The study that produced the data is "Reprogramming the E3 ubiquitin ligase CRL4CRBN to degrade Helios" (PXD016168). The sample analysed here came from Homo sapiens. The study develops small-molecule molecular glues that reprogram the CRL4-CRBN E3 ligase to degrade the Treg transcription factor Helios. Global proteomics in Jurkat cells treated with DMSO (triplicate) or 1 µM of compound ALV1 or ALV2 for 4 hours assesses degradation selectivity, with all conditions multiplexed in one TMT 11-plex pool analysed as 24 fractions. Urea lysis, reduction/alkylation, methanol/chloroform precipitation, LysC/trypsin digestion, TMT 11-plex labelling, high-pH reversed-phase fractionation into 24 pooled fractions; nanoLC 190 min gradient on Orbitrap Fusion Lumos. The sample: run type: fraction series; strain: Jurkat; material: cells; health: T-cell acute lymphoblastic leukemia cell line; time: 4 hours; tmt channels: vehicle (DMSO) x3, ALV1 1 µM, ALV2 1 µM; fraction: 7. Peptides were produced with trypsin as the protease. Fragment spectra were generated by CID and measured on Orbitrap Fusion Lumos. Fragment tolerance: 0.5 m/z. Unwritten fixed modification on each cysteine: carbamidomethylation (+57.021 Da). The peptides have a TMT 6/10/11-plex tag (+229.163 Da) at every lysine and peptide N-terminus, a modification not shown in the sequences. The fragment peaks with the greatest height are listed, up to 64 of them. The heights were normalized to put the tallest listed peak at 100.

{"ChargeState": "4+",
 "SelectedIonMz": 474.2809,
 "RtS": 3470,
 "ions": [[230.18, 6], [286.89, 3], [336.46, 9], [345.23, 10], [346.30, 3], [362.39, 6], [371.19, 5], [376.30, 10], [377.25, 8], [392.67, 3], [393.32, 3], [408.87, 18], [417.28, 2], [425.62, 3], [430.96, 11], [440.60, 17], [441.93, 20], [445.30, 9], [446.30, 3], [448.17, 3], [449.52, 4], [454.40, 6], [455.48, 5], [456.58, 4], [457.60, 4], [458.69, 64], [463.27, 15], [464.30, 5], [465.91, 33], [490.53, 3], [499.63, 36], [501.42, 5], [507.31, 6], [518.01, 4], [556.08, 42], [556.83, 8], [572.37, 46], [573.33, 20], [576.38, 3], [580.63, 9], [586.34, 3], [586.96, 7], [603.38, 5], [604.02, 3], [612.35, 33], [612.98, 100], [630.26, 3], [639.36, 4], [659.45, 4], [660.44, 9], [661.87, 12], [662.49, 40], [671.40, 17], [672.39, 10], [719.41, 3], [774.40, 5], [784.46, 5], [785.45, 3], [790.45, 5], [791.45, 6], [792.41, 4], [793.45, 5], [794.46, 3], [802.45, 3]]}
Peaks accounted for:
  376.30 y1 +K
  463.27 y2 +S
  576.38 y3 +L
  430.96 y5++ +HM[Oxidation]
  499.63 y6++ +H
  556.08 y7++ +L
  612.35 y8++ +I
  408.87 y8+++
  661.87 y9++ +V
  441.93 y9+++
  345.23 b1 +D
  572.37 b3 +QV
  671.40 b4 +V
  336.46 b4++
  784.46 b5 +I
  586.34 b8++ +LHH
  440.60 b9+++ or b6-H2O++
  445.30 a2 or y2-H2O
  464.30 y2 iso1
  573.33 b3 iso1
  785.45 b5 iso1
Proposed sequence: DQVVILHHM[Oxidation]LSK
Chance of being right: 99%
Precursor error: +1.7 ppm
Share of listed intensity explained: 45%
Bonds covered: 10 of 11
Protein's organism: Homo sapiens